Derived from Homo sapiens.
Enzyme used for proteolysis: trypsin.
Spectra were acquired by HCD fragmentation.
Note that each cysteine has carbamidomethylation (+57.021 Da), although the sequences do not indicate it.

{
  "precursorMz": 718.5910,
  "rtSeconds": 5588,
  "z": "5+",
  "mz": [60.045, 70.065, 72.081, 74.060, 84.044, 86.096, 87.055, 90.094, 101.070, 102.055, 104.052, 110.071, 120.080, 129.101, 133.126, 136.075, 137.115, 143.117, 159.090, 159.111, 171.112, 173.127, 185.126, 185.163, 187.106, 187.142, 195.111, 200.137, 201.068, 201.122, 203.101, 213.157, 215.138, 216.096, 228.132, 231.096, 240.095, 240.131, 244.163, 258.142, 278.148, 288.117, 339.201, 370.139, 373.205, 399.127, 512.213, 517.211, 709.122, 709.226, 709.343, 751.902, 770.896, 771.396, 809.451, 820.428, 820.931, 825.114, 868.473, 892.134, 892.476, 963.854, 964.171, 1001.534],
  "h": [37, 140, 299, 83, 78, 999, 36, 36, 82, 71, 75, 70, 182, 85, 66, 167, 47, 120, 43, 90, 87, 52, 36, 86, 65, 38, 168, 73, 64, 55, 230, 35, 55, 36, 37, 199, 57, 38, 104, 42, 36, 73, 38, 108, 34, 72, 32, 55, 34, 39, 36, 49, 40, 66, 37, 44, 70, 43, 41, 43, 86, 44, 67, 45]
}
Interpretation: TEGLSVLSQAMAVIKEKIEEKRGVFNVQMEPK, probability 0.90
Chemical formula: C157H266N42O49S2; Theoretical neutral mass: 3587.9055 Da; Share of listed intensity explained: 67%; Backbone bonds with an ion: 7 of 31; Source protein: Eukaryotic translation initiation factor 2 subunit 1 (EIF2S1, P05198); Residues: 245-276; Neutral mass: 3587.919 Da; Residues the ladder does not order: T1-E2, L4-V6, L7-A10, M11-M29
Peaks accounted for: imm L/I at 86.096; imm V at 72.081; a(2) at 203.101; b(2) at 231.096; imm F at 120.080; imm P at 70.065; internal GL-CO at 143.117; y(2) at 244.163; internal GL at 171.112; internal VL-CO at 185.163; y(1)-H2O at 129.101; y(1)++ at 74.060; imm Q at 101.070; imm E-H2O at 84.044; imm M at 104.052; b(3) at 288.117; internal VQ-CO at 200.137; imm E at 102.055; b(16)-NH3++ at 820.931; y(3)++ at 187.106; internal LS at 201.122; internal LS-CO at 173.127; y(26)+++ at 1001.534; b(16)-H2O++ at 820.428; internal KE at 258.142; y(22)+++ at 868.473; internal KE-H2O at 240.131; internal VQ at 228.132; imm S at 60.045; imm N at 87.055; internal SQ at 216.096; internal VL at 213.157; y(3) at 373.205